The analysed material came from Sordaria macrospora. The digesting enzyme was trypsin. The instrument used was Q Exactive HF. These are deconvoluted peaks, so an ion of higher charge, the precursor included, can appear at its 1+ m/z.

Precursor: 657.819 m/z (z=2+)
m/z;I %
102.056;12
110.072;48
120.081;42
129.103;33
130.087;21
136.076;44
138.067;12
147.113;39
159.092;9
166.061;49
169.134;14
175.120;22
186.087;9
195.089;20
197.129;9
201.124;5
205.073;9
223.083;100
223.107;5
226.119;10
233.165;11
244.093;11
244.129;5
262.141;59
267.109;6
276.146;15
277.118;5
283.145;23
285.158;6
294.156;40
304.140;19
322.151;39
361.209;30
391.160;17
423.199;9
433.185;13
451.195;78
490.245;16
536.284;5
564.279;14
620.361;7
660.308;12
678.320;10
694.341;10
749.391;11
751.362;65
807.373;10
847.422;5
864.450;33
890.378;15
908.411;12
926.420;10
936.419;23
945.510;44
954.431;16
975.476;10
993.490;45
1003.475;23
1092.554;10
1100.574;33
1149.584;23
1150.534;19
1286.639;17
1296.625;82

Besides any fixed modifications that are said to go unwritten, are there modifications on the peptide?
Yes, specifically formylation on the N-terminus.

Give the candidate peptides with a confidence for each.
{"[Formyl]-HGVEIGGFEVDK": "90%"}

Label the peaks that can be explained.
y1 (147.113), y2 (262.141), y3 (361.209), y6 (694.341), y7 (751.362), y8 (864.450), y9 (993.490), y10 (1092.554), y11 (1149.584), b1 (166.061), b2 (223.083), b3 (322.151), b4 (451.195), b5 (564.279), b7 (678.320), b9 (954.431), y1-H2O (129.103), y1-NH3 (130.087), y2-H2O (244.129), y8-NH3 (847.422), y9-H2O (975.476), b2-H2O (205.073), b3-H2O (304.140), b4-H2O (433.185), b7-H2O (660.308), b8-H2O (807.373), b9-H2O (936.419), a1 (138.067), a2 (195.089), a3 (294.156), a4 (423.199), a5 (536.284), internal FE (277.118), internal GGFE (391.160), imm(E) (102.056), imm(H) (110.072), imm(F) (120.081)

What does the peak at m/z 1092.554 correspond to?
It is y10 at m/z 1092.554: the last 10 residues (VEIGGFEVDK), charge 1+.

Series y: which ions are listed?
y1, y2, y3, y6, y7, y8, y9, y10 and y11.

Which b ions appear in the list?
b1, b2, b3, b4, b5, b7 and b9.

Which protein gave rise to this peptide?
N-acetyltransferase domain-containing protein (SMACR_01258, A0A8S8ZUM6), residues 819 to 830.